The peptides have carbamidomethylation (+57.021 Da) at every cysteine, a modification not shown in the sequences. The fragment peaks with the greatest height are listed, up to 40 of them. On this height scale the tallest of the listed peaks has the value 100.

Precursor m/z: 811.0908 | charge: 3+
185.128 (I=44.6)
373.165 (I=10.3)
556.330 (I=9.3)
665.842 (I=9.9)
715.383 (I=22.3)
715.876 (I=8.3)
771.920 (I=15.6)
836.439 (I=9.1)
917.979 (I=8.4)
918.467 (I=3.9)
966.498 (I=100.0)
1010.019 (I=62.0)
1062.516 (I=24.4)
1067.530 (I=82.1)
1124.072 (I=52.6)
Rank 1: ALLDSPYEIVAVYTQPDRPAGR
Match confidence: 0.90
Matched intensity: 90%
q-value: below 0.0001
Organism: Pseudomonas putida
Neutral mass: 2430.251 Da
Fragment matches: 556.330 y5 | 665.842 y12^2 | 715.383 y13^2 | 771.920 y14^2 | 836.439 y15^2 | 917.979 y16^2 | 966.498 y17^2 | 1010.019 y18^2 | 1067.530 y19^2 | 1124.072 y20^2 | 185.128 b2

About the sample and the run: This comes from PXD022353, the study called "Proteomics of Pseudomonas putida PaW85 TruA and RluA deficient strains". Sampled organism(s): Pseudomonas putida KT2440. The sample: strain: PaW85 (KT2440 isogenic); material: whole cells; genotype: wild type; medium: M9 glucose + casamino acids; time: mid-log phase. Cleaved with trypsin. The data come from LTQ Orbitrap XL.